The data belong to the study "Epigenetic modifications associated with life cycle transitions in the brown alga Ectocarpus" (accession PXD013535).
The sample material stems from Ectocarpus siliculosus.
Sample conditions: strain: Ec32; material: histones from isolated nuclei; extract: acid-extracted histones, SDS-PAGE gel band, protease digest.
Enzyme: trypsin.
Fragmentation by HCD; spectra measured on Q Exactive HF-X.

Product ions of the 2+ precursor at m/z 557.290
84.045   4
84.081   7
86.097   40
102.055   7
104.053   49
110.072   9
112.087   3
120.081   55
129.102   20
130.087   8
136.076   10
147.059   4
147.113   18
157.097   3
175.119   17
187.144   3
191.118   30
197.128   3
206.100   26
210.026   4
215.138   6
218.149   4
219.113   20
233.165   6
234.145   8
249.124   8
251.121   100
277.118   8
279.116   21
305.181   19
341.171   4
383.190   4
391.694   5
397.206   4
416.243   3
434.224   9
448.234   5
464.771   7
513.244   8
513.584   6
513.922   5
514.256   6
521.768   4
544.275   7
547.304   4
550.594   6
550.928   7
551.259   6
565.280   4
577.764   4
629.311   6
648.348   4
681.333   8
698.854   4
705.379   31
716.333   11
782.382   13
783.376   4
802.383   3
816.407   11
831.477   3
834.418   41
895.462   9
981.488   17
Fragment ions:
K-NH3 immonium 84.081
L/I immonium 86.097
H immonium 110.072
F immonium 120.081
y1-H2O+ 129.102
y1-NH3+ 130.087
Y immonium 136.076
y1+ 147.113
a2+ 191.118
b2+ 219.113
y2+ 234.145
y5++ 341.171
y6++ 391.694
y3+ 397.206
y7++ 448.234
y8++ 521.768
y4+ 544.275
y5+ 681.333
y6+ 782.382
y7+ 895.462
Top hit: AFLTHFYSK (confidence 0.99)
Formula: C55H76N12O13; Bond coverage: 8 of 8; Measured neutral mass: 1112.565 Da; Stretches of unproven order: none
Apparently also in the isolation window: MFEGTLESAK (2+, m/z 556.77): y2+ 218.149, b2+ 279.116, y3+ 305.181, y4+ 434.224, y5+ 547.304, y7+ 705.379, y8+ 834.418, y9+ 981.488